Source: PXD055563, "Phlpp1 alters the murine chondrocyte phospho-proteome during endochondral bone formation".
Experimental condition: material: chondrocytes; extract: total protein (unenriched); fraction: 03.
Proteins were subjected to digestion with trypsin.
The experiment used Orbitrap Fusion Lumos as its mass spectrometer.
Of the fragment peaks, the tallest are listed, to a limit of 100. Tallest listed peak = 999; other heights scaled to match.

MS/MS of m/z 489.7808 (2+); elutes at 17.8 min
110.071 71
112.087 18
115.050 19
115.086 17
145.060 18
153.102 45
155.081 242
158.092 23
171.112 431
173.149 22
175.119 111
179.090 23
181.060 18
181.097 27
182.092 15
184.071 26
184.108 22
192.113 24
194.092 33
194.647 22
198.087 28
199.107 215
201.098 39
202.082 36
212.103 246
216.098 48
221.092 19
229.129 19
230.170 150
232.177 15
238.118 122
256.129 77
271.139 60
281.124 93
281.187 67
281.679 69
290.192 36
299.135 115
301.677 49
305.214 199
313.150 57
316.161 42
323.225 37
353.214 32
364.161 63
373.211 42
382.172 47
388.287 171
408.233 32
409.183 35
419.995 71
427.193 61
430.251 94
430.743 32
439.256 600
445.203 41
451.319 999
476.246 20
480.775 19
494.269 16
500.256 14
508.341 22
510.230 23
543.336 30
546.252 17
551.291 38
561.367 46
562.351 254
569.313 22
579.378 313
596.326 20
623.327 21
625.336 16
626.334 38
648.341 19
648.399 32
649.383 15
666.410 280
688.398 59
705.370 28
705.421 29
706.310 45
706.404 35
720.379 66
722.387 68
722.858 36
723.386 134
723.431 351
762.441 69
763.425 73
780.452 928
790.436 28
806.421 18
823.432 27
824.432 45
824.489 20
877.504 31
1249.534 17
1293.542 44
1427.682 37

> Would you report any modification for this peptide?
Yes, the peptide bears a TMTpro tag on K7.

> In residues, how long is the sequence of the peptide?
7 residues long.

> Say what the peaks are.
y1 +K(+304.21) (451.319), y2 +Q (579.378), y3 +S (666.410), y4 +G (723.431), y5 +G (780.452), y6 +P (877.504), y6 2+ (439.256), b2 +TP (199.107), b3 +G (256.129), b4 +G (313.150), y2-H2O (561.367), y2-NH3 (562.351), y3-H2O (648.399), y3-NH3 (649.383), y4-H2O (705.421), y4-NH3 (706.404), y4-H2O 2+ (353.214), y5-H2O (762.441), y5-NH3 (763.425), y6-H2O 2+ (430.251), y6-NH3 2+ (430.743), b2-H2O (181.097), b3-H2O (238.118), b5-H2O (382.172), b6-H2O (510.230), a2 (171.112), p-H2O 2+ (480.775), internal GG (115.050), internal GS (145.060), internal PG (155.081), internal GGS-H2O (184.071), internal SQ-H2O (198.087), internal GGS (202.082), internal PGG (212.103), internal SQ (216.098), internal PGGS (299.135), internal PGGSQ (427.193), tag ion (305.214)

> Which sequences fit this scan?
{"TPGGSQK(+304.21)": "99%"}

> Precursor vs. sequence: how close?
Using the theoretical m/z of 489.7806, one obtains an error of +0.4 ppm.

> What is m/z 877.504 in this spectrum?
Peak m/z 877.504 -> y6: the last 6 residues (PGGSQK), charge 1+.

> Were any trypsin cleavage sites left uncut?
No missed cleavages.